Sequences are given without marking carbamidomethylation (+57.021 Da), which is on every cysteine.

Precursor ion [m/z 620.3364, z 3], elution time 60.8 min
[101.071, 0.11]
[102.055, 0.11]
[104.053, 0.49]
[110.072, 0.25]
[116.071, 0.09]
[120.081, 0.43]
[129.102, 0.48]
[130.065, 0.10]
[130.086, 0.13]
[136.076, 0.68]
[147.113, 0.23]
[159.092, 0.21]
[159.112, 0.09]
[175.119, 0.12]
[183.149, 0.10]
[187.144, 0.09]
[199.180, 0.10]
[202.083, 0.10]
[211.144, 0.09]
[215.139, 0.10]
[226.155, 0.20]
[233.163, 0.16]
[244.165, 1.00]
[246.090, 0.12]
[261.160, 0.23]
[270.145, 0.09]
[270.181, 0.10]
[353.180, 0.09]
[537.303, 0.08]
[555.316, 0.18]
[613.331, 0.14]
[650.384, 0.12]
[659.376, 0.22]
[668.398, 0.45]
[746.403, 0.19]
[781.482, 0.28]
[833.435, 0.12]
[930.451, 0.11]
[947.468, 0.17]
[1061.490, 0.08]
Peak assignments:
104.053 immonium M
129.102 y1-H2O
130.086 y1-NH3
147.113 y1
183.149 internal LP-CO
187.144 internal TI-CO
202.083 internal NS
211.144 internal LP
215.139 internal TI
226.155 y2-H2O
244.165 y2
246.090 internal MN
270.145 b2
353.180 b3-H2O
537.303 b5-H2O
555.316 b5
650.384 b6-H2O
659.376 y7
668.398 b6
746.403 y8
781.482 b7
833.435 y9
930.451 y10-NH3
1061.490 y11-NH3
Peptide call: (+26)-DKTIALIMNSSGSTGLPK - 0.85; or anything else - 0.15
PTMs: an acetaldehyde adduct on the N-terminus | Calculated monoisotopic mass: 1857.9870 Da | Intensity explained: 62% | Order not fixed by the main ion series: D1-K2, T3-A5, M8-N9, G12-L16

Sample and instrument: Protease: trypsin. The fragmentation method was HCD, and the measurements were made on Q Exactive.